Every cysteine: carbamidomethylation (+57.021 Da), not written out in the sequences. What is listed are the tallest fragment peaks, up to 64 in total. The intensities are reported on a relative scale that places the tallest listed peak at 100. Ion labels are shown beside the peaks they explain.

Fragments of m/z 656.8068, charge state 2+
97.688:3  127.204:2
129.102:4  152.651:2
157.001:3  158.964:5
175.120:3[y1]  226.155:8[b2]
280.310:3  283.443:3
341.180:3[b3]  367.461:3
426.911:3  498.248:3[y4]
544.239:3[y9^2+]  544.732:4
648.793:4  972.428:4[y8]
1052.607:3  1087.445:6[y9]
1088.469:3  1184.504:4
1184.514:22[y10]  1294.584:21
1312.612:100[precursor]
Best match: KPN[Deamidated]ACKDEHGR (firm, 99%)
Mods: deamidation on N3
Formula: C52H85N19O19S
Error: +0.0 ppm
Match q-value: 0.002
Protein match: Inosine-5'-monophosphate dehydrogenase (guaB, A0A330EP11)
Residues whose order the peaks leave open: A4-D7, E8-G10

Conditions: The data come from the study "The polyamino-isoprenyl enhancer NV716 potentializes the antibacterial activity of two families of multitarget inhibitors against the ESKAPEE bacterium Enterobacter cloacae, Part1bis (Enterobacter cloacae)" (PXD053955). Taxon: Enterobacter cloacae. Sample conditions: strain: ATCC 23355; material: cell lysate; extract: streptavidin enrichment of click-labelled proteins. Protein digestion was performed with trypsin. MS instrument: Q Exactive Plus. Where isotope peaks gave a fragment's charge, it was converted to its singly charged m/z.